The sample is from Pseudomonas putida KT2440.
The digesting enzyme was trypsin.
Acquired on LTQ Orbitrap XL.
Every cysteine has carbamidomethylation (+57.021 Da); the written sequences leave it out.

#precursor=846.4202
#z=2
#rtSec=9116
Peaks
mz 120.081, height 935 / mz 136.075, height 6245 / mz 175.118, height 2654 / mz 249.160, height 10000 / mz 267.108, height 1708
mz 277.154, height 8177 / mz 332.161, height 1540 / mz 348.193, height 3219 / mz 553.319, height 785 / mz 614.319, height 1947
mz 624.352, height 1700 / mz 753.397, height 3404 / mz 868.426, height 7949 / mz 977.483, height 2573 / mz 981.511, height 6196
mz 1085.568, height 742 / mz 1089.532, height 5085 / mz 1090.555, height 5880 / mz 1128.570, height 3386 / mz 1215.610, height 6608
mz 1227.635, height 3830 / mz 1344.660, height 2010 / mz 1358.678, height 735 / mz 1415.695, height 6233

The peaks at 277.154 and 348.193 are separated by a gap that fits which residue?
The distance between the peaks is 71.039, which fits the residue mass of alanine (A), 71.037.

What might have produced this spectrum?
#1 IYAESFIDEAHLQR, 0.99

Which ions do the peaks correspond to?
m/z 175.118: y1 +R
m/z 553.319: y4 +HLQ
m/z 624.352: y5 +A
m/z 753.397: y6 +E
m/z 868.426: y7 +D
m/z 981.511: y8 +I
m/z 1128.570: y9 +F
m/z 1215.610: y10 +S
m/z 1344.660: y11 +E
m/z 1415.695: y12 +A
m/z 277.154: b2 +IY
m/z 348.193: b3 +A
m/z 249.160: a2
m/z 120.081: immonium F
m/z 136.075: immonium Y

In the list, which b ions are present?
b2 and b3.

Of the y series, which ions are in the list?
y1, y4, y5, y6, y7, y8, y9, y10, y11 and y12.

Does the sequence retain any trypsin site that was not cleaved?
No, none.

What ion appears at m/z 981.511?
m/z 981.511 is identified as y8, representing the last 8 residues (IDEAHLQR), charge 1+.